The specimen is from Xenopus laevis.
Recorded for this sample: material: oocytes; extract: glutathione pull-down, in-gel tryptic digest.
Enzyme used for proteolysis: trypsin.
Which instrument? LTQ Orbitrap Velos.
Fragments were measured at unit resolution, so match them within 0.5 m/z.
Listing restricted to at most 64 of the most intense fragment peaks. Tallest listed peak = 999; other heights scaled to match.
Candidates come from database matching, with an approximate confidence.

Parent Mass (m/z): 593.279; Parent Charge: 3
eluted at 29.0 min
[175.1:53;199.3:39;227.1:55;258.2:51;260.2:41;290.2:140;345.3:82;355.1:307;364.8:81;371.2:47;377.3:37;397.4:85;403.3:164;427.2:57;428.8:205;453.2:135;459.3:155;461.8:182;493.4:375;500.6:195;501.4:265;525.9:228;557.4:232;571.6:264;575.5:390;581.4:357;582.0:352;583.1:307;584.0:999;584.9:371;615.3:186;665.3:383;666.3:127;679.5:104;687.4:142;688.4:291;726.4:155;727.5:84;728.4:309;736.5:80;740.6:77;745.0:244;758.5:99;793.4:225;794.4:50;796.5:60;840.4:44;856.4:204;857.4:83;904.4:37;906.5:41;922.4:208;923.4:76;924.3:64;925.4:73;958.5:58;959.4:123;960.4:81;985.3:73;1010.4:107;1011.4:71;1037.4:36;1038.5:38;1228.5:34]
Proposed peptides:
1. QVEEELQEQDFLDR (prob. 99%)
Modified residues: none; Calculated monoisotopic mass: 1776.8166 Da; Explained intensity: 45%; Bond coverage: 9 of 13; Neutral mass: 1776.815 Da; Residues whose order the peaks leave open: Q1-E5
What each peak is:
y5: 665.3
b8++: 493.4
y9++: 582.0
b6: 728.4
b11++: 688.4
b12++: 745.0
b9++: 557.4
y8++: 525.9
y6: 793.4
y7: 922.4
b7++: 428.8
b7: 856.4
b5: 615.3
y7++: 461.8
y3: 403.3
y2: 290.2
y5 iso1: 666.3
b11-H2O++: 679.5
y6++: 397.4
b7 iso1: 857.4
b6++: 364.8
y7 iso1: 923.4
y1: 175.1
y6 iso1: 794.4
y7-H2O: 904.4
b10: 1228.5